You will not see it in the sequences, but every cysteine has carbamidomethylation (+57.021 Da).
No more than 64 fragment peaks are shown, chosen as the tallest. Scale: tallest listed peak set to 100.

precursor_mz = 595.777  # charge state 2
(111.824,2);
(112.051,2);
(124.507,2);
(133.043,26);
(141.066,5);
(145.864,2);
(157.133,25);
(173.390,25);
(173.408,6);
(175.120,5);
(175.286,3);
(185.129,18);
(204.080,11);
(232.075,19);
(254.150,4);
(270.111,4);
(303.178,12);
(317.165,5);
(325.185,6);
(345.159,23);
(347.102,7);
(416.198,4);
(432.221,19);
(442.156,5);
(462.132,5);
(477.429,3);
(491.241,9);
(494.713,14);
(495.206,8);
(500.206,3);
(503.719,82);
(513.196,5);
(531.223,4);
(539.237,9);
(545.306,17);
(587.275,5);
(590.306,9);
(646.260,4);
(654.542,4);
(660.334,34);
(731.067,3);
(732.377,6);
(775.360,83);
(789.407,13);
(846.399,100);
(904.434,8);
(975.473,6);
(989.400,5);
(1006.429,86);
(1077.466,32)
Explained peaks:
175.120: y1 +R
303.178: y2 +Q
432.221: y3 +E
545.306: y4 +I
660.334: y5 +D
775.360: y6 +D
846.399: y7 +A
1006.429: y8 +C
503.719: y8++
1077.466: y9 +A
539.237: y9++
185.129: b2 +LA
345.159: b3 +C
416.198: b4 +A
531.223: b5 +D
989.400: y8-NH3
494.713: y8-H2O++
495.206: y8-NH3++
157.133: a2
317.165: a3
204.080: int. AC-CO
232.075: int. AC
347.102: int. CAD
462.132: int. CADD
133.043: C(cam) immonium
Match: LACADDIEQR (prob. 0.99)
Formula: C47H79N15O19S | Explained intensity: 82% | Bond coverage: 9 of 9

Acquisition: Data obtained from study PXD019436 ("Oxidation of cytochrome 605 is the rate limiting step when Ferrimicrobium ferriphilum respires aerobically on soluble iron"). Material from Ferrimicrobium acidiphilum DSM 19497 was analysed. The sample was digested using trypsin. MS/MS on Orbitrap Fusion, fragmentation by HCD.